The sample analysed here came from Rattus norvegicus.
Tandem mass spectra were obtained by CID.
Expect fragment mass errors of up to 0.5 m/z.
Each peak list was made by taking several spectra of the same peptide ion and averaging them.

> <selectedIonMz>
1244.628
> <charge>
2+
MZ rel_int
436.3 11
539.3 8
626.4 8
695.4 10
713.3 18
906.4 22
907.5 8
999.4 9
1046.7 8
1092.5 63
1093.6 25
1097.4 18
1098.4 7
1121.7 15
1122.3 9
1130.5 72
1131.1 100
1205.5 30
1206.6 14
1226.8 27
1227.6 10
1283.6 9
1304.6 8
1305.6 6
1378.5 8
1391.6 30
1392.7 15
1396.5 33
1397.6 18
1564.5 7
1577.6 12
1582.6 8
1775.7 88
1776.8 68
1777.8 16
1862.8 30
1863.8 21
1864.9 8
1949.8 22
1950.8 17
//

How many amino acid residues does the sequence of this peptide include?
Number of residues: 25.

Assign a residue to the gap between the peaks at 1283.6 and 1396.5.
Peak-to-peak difference 112.9; matches leucine or isoleucine (L/I), residue mass 113.1.

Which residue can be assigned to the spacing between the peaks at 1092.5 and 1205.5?
Here the gap is 113.0, a match for leucine or isoleucine (L/I) with its residue mass of 113.1.

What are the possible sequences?
LDPAAASSPTGESVISVDELISAMK
Assignment confidence: confident, 99%

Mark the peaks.
436.3 -> y4, 539.3 -> b6, 626.4 -> b7, 695.4 -> b8-H2O, 713.3 -> b8, 906.4 -> y8, 907.5 -> y8+i, 1046.7 -> y21²⁺, 1092.5 -> y10, 1093.6 -> y10+i, 1097.4 -> b12, 1098.4 -> b12+i, 1121.7 -> y23-H2O²⁺, 1130.5 -> y23²⁺, 1205.5 -> y11, 1206.6 -> y11+i, 1283.6 -> b14, 1304.6 -> y12, 1305.6 -> y12+i, 1378.5 -> b15-H2O, 1391.6 -> y13, 1392.7 -> y13+i, 1396.5 -> b15, 1397.6 -> b15+i, 1564.5 -> b17-H2O, 1577.6 -> y15, 1582.6 -> b17, 1775.7 -> y17, 1776.8 -> y17+i, 1862.8 -> y18, 1863.8 -> y18+i, 1949.8 -> y19, 1950.8 -> y19+i